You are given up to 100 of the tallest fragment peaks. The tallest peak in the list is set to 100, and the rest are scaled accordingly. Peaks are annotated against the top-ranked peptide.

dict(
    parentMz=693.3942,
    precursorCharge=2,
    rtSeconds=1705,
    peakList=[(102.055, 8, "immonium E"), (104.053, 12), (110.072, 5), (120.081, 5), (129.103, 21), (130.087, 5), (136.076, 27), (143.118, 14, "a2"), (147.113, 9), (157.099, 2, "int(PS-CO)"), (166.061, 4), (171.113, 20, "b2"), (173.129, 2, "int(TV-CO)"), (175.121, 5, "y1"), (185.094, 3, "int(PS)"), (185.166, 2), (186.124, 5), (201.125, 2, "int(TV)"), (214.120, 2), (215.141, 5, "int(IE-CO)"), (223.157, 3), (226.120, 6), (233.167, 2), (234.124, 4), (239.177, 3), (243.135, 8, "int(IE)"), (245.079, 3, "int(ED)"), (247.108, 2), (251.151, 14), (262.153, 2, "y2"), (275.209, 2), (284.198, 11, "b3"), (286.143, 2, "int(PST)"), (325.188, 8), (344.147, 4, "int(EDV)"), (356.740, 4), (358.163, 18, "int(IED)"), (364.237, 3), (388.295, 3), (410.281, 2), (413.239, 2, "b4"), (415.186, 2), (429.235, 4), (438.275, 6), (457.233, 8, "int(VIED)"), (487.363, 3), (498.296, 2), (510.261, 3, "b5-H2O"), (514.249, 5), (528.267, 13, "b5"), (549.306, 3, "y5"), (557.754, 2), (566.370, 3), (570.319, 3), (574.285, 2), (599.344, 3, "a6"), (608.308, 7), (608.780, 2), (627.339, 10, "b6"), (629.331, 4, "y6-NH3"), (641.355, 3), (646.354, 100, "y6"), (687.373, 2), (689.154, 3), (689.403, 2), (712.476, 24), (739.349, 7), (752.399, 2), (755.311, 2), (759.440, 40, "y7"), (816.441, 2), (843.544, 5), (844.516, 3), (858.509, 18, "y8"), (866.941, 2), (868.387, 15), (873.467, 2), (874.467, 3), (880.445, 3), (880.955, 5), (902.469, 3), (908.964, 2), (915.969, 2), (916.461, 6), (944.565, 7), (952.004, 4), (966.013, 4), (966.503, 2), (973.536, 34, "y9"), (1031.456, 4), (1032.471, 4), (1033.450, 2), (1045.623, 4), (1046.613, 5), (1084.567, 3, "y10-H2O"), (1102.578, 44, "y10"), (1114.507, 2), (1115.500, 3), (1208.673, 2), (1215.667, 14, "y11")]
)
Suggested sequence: AVIEDVLPSTVSR
Probability correct: 90%
Competing matches: n/a
Modified residues: none; Molecular formula: C60H104N16O21; Calculated mass: 1384.7562 Da; Intensity explained: 55%; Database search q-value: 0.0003; Protein: CRISPR-associated protein TM1802 (Cas_TM1802) (SAMN02745219_03415, A0A1M6MEN3); Protein positions: 427-439; Neutral mass: 1384.774 Da
Probably co-isolated: LHLDEMEYTTMPQVLKK/3 at m/z 692.69, with 147.113 is y1, 251.151 is b2, 275.209 is y2, 364.237 is b3, 388.295 is y3, 487.363 is y4, 608.308 is b5, 712.476 is y6, 739.349 is b6, 868.387 is b7, 944.565 is y8, 1031.456 is b8, 1208.673 is y10

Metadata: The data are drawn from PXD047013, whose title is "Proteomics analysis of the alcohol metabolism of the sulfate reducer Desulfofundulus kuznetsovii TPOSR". The specimen is from Desulfofundulus sp. TPOSR. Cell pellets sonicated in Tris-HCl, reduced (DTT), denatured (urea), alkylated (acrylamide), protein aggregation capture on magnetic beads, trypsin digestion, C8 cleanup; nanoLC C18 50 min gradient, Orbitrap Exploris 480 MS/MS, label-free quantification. Experimental condition: strain: TPOSR (DSM 110707); genome: GCF_011393055.1; material: cells; treatment: lactate (20 mM) as electron donor; time: mid-exponential phase. The enzyme used for digestion was trypsin. Instrument used: Orbitrap Exploris 480. Fragmentation used: HCD.